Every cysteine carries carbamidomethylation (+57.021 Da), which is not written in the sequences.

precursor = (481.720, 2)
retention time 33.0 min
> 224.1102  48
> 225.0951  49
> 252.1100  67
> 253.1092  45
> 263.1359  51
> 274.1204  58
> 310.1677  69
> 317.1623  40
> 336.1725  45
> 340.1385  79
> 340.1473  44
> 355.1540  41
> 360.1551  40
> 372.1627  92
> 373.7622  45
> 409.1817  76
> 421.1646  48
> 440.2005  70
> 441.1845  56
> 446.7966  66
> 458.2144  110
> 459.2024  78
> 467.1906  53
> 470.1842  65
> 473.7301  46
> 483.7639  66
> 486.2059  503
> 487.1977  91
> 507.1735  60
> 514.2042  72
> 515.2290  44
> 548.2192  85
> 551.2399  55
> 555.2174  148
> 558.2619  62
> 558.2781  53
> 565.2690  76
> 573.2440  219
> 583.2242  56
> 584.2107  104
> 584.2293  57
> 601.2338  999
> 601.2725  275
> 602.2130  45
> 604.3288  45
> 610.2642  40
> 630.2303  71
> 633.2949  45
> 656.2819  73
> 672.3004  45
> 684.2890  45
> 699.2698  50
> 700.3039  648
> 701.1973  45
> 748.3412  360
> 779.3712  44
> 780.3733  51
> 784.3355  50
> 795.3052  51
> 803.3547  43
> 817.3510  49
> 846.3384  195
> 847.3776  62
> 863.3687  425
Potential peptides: {"VDFSHNPF": "98%"}
Modifications: none
Chemical formula: C45H59N11O13
Monoisotopic mass: 961.4294 Da
Cleavages seen: 4 of 7
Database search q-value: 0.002
Source protein: Aspartate--tRNA(Asp/Asn) ligase (aspS, Q9A734)
Observed mass: 961.425 Da
Specificity: one end was not made by the enzyme
Stretches of unproven order: S4-N6, P7-F8
Ion assignments: y2 = 263.14, y3-17 = 360.16, internal-FSHN = 486.21, y5 = 601.27, b6 = 700.30, y6 = 748.34, y7-17 = 846.34, y7 = 863.37

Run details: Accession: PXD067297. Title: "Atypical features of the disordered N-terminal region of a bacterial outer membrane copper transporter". Source species: Caulobacter vibrioides NA1000. Sample details: strain: NA1000; medium: PYE. Cleaved with trypsin. The spectra were recorded on timsTOF Pro.